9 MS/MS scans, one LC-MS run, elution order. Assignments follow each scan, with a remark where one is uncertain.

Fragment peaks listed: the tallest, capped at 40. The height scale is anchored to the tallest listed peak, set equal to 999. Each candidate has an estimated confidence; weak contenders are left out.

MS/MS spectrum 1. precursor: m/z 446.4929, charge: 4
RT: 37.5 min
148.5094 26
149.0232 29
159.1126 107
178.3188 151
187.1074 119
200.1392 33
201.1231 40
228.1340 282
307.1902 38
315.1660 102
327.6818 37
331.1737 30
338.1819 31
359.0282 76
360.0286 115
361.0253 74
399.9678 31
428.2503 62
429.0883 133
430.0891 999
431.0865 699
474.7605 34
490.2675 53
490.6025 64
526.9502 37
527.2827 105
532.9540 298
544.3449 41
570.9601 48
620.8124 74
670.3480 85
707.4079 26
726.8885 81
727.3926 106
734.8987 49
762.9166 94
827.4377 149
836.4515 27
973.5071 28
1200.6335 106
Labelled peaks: 734.8987 (y12^2+); 490.2675 (y12^3+); 532.9540 (y13^3+ +Q); 399.9678 (y13^4+); 331.1737 (z3 +AEK); 474.7605 (z8^2+); 620.8124 (z10^2+ +YE); 726.8885 (z12^2+ +IV); 187.1074 (b2 +SV); 315.1660 (b3 +Q); 428.2503 (b4 +I); 544.3449 (c5); 707.4079 (c6 +Y); 836.4515 (c7 +E); 973.5071 (c8 +H); 1200.6335 (c10 +NL); 727.3926 (c12^2+ +RP); 762.9166 (c13^2+ +A); 827.4377 (c14^2+ +E); 159.1126 (a2); 490.6025 (y12^3+ 13C)
Best match: SVQIVYEHNLRPAEK (prob. 99%)
Mass error: +0.0 ppm | Measured neutral mass: 1781.942 Da

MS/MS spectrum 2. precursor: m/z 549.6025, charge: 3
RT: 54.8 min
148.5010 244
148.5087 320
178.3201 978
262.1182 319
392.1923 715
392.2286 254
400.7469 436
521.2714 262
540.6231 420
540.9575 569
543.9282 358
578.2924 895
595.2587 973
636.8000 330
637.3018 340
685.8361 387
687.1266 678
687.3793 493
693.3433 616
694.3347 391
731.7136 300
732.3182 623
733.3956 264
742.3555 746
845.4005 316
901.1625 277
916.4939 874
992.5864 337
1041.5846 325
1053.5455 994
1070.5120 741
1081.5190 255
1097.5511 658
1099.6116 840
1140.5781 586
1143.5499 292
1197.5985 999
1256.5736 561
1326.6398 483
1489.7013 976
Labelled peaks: 1143.5499 (y10); 636.8000 (y11^2+ +E); 693.3433 (y12^2+ +L); 595.2587 (z5); 732.3182 (z6 +H); 845.4005 (z7 +L); 1070.5120 (z9 +QP); 1256.5736 (z11 +EG); 742.3555 (z13^2+ +NL); 262.1182 (b2 +FN); 392.2286 (c3 +FNL); 521.2714 (c4 +E); 578.2924 (c5 +G); 916.4939 (c8 +QPL); 1053.5455 (c9 +H); 1140.5781 (c10 +S); 1197.5985 (c11 +G); 1326.6398 (c12 +E); 1489.7013 (c13 +Y); 543.9282 (precursor-NH3^3+); 637.3018 (y11^2+ 13C)
Best match: FNLEGQPLHSGEYR (prob. 99%)
Mass error: +0.5 ppm | Measured neutral mass: 1645.786 Da

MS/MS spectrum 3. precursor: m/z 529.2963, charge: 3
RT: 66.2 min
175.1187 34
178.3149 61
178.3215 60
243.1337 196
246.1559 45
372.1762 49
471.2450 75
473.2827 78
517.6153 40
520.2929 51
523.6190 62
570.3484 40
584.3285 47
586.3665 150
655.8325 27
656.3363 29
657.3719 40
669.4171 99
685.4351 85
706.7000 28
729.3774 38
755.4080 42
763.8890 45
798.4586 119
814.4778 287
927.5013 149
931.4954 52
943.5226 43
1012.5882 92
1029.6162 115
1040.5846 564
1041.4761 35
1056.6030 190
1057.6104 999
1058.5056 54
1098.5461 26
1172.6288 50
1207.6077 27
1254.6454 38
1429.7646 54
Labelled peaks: 175.1187 (y1 +R); 931.4954 (z9); 1172.6288 (y11-H2O); 523.6190 (precursor-NH3^3+)
Best match: GIKPGWVVSTETVGR (prob. 60%)
Measured neutral mass: 1584.867 Da
Likely co-fragmented peptide: IEEVLNLAR/2 at m/z 528.81, with 243.1337 (b2); 246.1559 (y2); 372.1762 (b3); 471.2450 (b4); 473.2827 (y4); 584.3285 (b5); 586.3665 (y5); 685.4351 (y6); 814.4778 (y7); 943.5226 (y8)

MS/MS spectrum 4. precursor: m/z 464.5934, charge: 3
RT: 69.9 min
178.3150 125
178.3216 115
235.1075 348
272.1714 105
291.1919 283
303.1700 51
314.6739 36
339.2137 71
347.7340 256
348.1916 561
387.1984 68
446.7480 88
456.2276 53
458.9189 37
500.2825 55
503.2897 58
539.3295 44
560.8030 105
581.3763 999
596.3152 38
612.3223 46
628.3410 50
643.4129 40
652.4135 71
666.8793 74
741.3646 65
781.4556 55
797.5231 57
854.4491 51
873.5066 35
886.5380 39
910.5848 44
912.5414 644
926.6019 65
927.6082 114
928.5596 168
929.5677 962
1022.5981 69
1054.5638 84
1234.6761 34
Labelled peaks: 272.1714 (y2 +PR); 387.1984 (y3 +D); 500.2825 (y4 +L); 628.3410 (y5 +Q); 314.6739 (y5^2+); 612.3223 (z5); 741.3646 (z6 +E); 854.4491 (z7 +L); 1054.5638 (z9 +IS); 596.3152 (z10^2+ +H); 446.7480 (b8^2+); 503.2897 (b9^2+ +L); 560.8030 (b10^2+ +D); 339.2137 (c3 +LAH); 539.3295 (c5 +IS); 652.4135 (c6 +L); 781.4556 (c7 +E); 1022.5981 (c9 +QL); 1234.6761 (c11 +DP); 458.9189 (precursor-NH3^3+)
Best match: LAHISLEQLDPR (prob. 99%)
Mass error: +1.1 ppm | Measured neutral mass: 1390.758 Da

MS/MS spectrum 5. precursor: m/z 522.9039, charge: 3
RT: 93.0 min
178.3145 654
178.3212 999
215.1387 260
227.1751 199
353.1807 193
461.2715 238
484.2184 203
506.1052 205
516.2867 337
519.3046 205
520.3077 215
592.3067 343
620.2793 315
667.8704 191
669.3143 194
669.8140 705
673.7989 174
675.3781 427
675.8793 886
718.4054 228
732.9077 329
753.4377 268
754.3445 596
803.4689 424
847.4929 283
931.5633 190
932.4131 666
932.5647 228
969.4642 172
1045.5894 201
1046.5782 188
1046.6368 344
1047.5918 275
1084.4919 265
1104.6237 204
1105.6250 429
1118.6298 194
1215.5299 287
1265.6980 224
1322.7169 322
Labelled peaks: 1215.5299 (y11); 353.1807 (z3 +HGR); 969.4642 (z9); 1084.4919 (z10 +D); 673.7989 (z12^2+ +FD); 484.2184 (c4); 932.4131 (c8)
Best match: FGFDDSVFDPAHGR (prob. 90%)
Mass error: -0.0 ppm | Measured neutral mass: 1565.690 Da

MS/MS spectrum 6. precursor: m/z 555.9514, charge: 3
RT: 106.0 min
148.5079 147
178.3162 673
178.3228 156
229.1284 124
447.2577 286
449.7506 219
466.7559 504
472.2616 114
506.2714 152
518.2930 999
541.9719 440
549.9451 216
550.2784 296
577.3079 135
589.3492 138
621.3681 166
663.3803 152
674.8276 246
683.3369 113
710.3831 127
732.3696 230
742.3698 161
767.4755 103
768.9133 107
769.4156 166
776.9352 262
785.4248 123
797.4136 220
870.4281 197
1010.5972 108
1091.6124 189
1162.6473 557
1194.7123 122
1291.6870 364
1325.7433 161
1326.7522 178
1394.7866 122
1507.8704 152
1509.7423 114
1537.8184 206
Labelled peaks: 732.3696 (y12^2+); 742.3698 (z6); 870.4281 (z7 +Q); 674.8276 (z11^2+); 710.3831 (c6); 797.4136 (c7 +S); 549.9451 (precursor-H2O^3+); 550.2784 (precursor-H2O^3+ 13C)
Best match: TTVFPFSQFVEAHR (prob. 90%)
Mass error: +0.8 ppm | Measured neutral mass: 1664.832 Da

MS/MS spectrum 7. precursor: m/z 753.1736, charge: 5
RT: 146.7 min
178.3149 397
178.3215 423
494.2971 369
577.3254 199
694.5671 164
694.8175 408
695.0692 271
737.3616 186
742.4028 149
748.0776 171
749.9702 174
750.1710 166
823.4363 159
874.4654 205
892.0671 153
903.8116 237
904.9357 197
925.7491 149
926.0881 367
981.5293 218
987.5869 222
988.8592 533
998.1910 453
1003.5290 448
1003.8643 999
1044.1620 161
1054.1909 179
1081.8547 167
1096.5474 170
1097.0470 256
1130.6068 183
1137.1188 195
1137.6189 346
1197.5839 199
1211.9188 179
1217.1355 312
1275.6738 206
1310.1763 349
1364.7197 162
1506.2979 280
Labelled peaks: 987.5869 (y8); 494.2971 (y8^2+); 892.0671 (b22^3+); 925.7491 (b23^3+ +T); 1044.1620 (c26^3+); 1081.8547 (c27^3+ +L); 926.0881 (b23^3+ 13C)
Best match: SHFQSLQQHWDANEM[+15.9949]DKISEFVTPQLLEFLK (prob. 60%)
Measured neutral mass: 3760.832 Da

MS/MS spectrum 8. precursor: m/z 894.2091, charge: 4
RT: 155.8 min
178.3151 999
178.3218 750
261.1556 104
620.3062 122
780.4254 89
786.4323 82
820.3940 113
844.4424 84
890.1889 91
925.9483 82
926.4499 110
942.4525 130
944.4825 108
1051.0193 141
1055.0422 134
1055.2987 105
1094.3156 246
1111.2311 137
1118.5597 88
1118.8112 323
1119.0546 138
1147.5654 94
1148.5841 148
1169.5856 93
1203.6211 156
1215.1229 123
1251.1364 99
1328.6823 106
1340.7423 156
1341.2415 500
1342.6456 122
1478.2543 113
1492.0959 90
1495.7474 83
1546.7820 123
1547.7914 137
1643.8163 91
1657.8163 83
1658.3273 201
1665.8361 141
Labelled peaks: 1665.8361 (y31^2+); 942.4525 (z9); 1169.5856 (z11 +NI); 820.3940 (z16^2+); 925.9483 (z18^2+ +NP); 1051.0193 (z20^2+ +HI); 1328.6823 (z25^2+); 1478.2543 (z28^2+ +ELG); 1657.8163 (z31^2+ +MVE); 261.1556 (c2 +DK); 620.3062 (c5 +MVE); 1147.5654 (c10); 1203.6211 (c22^2+); 1546.7820 (c28^2+); 1643.8163 (c30^2+ +HG); 926.4499 (z18^2+ 13C); 1658.3273 (z31^2+ 13C)
Best match: DKMVEELGLDLITHINPDGVAQNINPFTHGSAK (prob. 90%)
Mass error: +3.9 ppm | Measured neutral mass: 3572.807 Da

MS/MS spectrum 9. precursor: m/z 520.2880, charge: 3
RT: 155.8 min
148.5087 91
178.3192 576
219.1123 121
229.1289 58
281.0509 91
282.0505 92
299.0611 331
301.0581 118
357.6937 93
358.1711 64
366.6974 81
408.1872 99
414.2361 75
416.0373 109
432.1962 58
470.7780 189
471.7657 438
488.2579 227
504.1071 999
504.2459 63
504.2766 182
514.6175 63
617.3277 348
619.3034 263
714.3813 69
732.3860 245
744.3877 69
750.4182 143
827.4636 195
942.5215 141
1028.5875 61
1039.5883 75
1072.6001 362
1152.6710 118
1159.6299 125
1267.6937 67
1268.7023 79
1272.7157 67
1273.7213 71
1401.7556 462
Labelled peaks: 504.2766 (y4); 619.3034 (y5 +D); 732.3860 (y6 +I); 366.6974 (y6^2+); 942.5215 (y8 +PI); 471.7657 (y8^2+); 488.2579 (z4); 1039.5883 (z9); 1152.6710 (z10 +L); 1267.6937 (z11 +D); 219.1123 (b2 +FA); 504.2459 (b5 +GDL); 617.3277 (b6 +L); 714.3813 (b7 +P); 827.4636 (b8 +I); 408.1872 (c4); 1072.6001 (c10); 1159.6299 (c11 +S); 1272.7157 (c12 +L); 1401.7556 (c13 +E); 357.6937 (y6-H2O^2+); 414.2361 (y7-H2O^2+); 1268.7023 (z11+H); 1273.7213 (c12 13C)
Best match: FAGDLLPIIDSLER (prob. 99%)
Mass error: +1.2 ppm | Measured neutral mass: 1557.842 Da

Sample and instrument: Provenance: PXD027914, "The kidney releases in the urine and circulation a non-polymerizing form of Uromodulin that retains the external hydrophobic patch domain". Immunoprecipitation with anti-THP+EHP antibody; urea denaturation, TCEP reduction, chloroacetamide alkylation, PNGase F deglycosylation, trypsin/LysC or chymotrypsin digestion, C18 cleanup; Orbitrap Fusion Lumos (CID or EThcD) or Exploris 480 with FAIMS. Conditions of this sample: organism: Homo sapiens; method: Orbitrap Fusion Lumos, trypsin digest, EThcD. The digestion used trypsin. MS2 fragmentation method: EThcD.